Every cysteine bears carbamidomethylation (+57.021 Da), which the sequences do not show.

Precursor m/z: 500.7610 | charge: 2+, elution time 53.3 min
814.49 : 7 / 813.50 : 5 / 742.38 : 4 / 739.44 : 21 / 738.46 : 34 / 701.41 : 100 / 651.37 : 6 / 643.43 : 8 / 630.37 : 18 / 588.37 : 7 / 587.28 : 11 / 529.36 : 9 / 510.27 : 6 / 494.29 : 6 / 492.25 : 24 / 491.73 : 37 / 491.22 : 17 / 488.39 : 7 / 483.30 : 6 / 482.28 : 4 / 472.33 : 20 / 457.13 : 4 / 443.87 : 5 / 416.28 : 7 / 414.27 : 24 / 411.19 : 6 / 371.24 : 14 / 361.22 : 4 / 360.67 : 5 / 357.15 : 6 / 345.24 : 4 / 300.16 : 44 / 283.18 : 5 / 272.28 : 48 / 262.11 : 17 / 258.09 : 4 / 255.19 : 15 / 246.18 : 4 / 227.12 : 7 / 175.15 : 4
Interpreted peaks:
* 175.15 = y1
* 246.18 = y2
* 414.27 = y4
* 529.36 = y5
* 630.37 = y6
* 701.41 = y7
* 814.49 = y8
* 300.16 = b2
* 371.24 = b3
* 472.33 = b4
* 587.28 = b5
* 283.18 = b2-NH3
* 272.28 = a2
* 491.73 = p-H2O²⁺
ID: WLATDPAAR
Chance of being right: 0.99
Elemental formula: C45H69N13O13
Calculated mass: 999.5138 Da
Bond coverage: 7 of 8
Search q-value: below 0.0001
Order taken from the database: P6-A7

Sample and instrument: The sample was taken from Prymnesium parvum. Experimental condition: strain: 12B1; material: lyophilized cell pellet; extract: tryptic peptides (urea/SDS lysate). The peptides come from proteins digested with trypsin. Tandem mass spectra were obtained on Orbitrap Fusion by means of CID fragmentation. Fragments were measured at unit resolution, so match them within 0.5 m/z.